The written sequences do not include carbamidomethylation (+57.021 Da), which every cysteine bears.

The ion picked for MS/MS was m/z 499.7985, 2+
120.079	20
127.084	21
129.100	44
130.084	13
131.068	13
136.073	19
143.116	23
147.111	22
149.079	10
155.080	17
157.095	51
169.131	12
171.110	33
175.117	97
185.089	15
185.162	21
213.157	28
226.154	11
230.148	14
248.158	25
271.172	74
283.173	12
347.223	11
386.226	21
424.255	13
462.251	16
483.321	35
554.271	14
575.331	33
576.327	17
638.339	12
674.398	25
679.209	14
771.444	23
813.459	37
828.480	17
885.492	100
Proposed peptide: IGGPVLDVTK 99%
Modifications: none
Formula: C45H79N11O14
Bonds covered: 9 of 9
Precursor neutral mass: 997.582 Da
Residues whose order the peaks leave open: none
Peaks accounted for: y9 885.492 | y1-H2O 129.100 | b2 171.110 | y5 575.331 | y6 674.398 | y2 248.158 | a2 143.116 | y7 771.444 | y1 147.111 | y7(2+) 386.226 | y8 828.480 | y4 462.251 | y2-H2O 230.148 | b5 424.255 | y1-NH3 130.084 | y3 347.223

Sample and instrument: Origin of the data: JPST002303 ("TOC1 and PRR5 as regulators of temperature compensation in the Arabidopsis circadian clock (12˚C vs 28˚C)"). Sample origin: Arabidopsis thaliana. Protease: trypsin. Instrument and fragmentation method: Orbitrap Exploris 480, HCD.